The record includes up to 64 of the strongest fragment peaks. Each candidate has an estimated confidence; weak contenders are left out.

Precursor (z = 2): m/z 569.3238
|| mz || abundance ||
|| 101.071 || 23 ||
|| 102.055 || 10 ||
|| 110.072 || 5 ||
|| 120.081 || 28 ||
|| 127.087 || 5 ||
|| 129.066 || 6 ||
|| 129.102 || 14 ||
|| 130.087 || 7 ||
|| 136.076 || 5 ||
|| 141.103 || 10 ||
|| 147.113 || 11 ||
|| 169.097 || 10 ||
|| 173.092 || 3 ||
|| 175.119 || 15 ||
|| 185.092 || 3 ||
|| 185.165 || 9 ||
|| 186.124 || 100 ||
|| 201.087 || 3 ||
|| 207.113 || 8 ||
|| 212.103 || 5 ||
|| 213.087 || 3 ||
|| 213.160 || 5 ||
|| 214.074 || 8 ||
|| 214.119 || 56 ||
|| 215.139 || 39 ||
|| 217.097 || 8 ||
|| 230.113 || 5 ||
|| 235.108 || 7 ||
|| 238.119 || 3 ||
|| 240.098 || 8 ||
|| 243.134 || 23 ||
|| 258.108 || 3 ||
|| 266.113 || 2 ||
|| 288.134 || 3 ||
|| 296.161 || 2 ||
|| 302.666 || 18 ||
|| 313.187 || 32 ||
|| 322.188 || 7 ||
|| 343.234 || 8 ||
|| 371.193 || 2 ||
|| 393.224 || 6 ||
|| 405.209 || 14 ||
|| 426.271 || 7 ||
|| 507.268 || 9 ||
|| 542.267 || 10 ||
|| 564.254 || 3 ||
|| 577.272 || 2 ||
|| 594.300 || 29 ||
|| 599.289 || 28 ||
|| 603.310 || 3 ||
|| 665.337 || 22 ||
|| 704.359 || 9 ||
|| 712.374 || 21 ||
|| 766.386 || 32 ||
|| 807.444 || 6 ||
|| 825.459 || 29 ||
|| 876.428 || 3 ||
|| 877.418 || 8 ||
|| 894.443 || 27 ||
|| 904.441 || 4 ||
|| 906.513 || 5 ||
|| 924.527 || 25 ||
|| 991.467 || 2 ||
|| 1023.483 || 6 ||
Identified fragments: 110.072 Imm-H, 129.102 y1-H2O, 130.087 y1-NH3, 147.113 y1, 185.165 internal VL-CO, 186.124 a2, 213.160 internal VL, 214.119 b2, 296.161 b3-NH3, 313.187 b3, 405.209 y5, 426.271 b4, 542.267 y6, 599.289 y7, 712.374 y8, 807.444 y9-H2O, 825.459 y9, 906.513 y10-H2O, 924.527 y10
Likeliest peptide: NVVLLGHGGSGK - confident, 99%
Precursor error: +2.5 ppm; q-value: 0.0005; Order not fixed by the main ion series: N1-V2, G8-G11

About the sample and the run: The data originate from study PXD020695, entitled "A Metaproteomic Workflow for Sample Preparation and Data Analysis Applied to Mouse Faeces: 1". Digestion: trypsin. Peptides were fragmented with HCD and the spectra were recorded on Q Exactive HF.